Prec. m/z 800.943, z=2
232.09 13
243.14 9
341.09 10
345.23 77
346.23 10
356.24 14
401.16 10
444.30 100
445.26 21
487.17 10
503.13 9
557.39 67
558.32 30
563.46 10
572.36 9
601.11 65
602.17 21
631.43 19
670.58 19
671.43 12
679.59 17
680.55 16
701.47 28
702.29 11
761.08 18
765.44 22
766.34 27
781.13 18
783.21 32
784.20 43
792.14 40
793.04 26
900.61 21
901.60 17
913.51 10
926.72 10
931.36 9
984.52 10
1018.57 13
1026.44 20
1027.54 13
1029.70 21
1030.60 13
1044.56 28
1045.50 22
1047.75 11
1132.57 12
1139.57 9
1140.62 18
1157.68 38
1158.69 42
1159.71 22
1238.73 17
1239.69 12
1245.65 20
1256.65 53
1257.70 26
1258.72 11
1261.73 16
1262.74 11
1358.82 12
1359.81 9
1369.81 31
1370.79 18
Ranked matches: unidentified
Precursor neutral mass: 1599.871 Da

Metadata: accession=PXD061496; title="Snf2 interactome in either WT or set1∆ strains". The sample was prepared from Saccharomyces cerevisiae. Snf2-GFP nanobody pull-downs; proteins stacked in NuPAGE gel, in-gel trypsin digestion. Experimental condition: material: Snf2-GFP affinity purification; extract: GFP nanobody pull-down, in-gel trypsin digest. The digestion used trypsin. Run on Orbitrap Fusion. Fragment masses are of low resolution, good to about 0.5 m/z.